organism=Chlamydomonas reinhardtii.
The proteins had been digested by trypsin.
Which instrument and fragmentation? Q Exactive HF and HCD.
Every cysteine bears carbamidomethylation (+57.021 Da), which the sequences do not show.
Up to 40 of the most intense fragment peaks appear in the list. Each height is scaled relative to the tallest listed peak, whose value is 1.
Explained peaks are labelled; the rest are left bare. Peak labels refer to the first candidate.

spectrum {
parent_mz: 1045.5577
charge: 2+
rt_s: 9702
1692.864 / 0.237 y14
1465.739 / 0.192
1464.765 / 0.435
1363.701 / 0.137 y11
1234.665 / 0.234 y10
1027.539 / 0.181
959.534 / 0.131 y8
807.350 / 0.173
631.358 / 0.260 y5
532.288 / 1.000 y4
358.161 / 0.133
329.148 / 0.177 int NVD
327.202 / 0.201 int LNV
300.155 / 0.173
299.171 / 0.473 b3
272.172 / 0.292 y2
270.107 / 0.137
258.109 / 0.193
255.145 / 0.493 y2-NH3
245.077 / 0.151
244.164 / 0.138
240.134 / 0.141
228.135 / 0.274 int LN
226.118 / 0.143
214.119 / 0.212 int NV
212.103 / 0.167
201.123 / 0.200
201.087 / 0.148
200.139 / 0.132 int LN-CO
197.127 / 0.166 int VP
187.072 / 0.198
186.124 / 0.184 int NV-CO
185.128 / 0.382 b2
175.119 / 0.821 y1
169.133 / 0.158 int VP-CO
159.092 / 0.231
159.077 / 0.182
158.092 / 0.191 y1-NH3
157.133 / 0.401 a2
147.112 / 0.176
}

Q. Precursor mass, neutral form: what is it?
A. The m/z less the proton mass (1.00728), all multiplied by 2, is 2089.101 Da.

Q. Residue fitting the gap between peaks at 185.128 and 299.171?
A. Delta = 114.043; match: asparagine (N) (residue mass 114.043).

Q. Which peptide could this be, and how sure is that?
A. ALNVDITEFQTNLVPYPR
Posterior probability: 0.99
Also possible: none

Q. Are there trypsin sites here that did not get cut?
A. Missed cleavages: none.

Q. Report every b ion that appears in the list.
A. b2 and b3.

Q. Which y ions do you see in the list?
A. y1, y2, y4, y5, y8, y10, y11 and y14.

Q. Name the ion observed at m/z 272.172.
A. mz=272.172; ion=y2; description=the last 2 residues (PR), charge 1+